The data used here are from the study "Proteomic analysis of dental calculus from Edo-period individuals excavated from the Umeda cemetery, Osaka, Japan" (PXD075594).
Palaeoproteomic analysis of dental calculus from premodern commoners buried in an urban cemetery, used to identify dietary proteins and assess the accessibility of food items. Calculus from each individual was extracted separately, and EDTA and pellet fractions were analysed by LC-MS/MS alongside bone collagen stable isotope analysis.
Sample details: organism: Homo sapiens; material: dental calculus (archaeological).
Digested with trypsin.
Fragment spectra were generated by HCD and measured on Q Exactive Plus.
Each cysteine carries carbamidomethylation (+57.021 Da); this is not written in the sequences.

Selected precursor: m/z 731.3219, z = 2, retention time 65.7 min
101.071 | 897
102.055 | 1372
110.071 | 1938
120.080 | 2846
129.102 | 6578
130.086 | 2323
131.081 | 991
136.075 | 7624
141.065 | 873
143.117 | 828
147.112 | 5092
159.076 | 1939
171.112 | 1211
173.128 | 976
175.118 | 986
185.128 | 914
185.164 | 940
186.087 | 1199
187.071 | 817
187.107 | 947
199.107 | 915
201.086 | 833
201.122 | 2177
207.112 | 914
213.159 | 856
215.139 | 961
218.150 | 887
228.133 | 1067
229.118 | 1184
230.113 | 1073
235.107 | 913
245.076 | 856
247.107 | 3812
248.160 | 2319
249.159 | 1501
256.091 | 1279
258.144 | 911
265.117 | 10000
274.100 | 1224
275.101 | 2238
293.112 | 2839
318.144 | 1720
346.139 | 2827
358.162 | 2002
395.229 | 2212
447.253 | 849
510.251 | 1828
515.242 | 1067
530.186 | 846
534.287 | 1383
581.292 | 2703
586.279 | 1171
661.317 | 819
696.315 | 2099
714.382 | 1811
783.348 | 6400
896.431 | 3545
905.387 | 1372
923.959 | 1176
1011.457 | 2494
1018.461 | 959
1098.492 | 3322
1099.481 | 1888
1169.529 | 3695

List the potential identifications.
EYASDLSDADFTK (confident)

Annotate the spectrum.
265.117 is a(2), 136.075 is imm Y, 129.102 is y(1)-H2O, 783.348 is y(7), 147.112 is y(1), 1169.529 is y(11), 896.431 is y(8), 1098.492 is y(10), 120.080 is imm F, 293.112 is b(2), 346.139 is b(3)-H2O, 581.292 is y(5), 1011.457 is y(9), 130.086 is y(1)-NH3, 248.160 is y(2), 275.101 is b(2)-H2O, 395.229 is y(3), 201.122 is int. LS, 696.315 is y(6), 159.076 is int. AS, 510.251 is y(4), 102.055 is a(1), 256.091 is int. ASD-H2O, 274.100 is int. ASD, 229.118 is int. DL, 131.081 is int. AS-CO, 173.128 is int. LS-CO, 207.112 is int. YA-CO, 235.107 is int. YA, 141.065 is int. AS-H2O, 187.071 is int. DA

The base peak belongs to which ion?
The peak at m/z 265.117 comes from a(2), that is, the first 2 residues (EY), charge 1+, minus CO.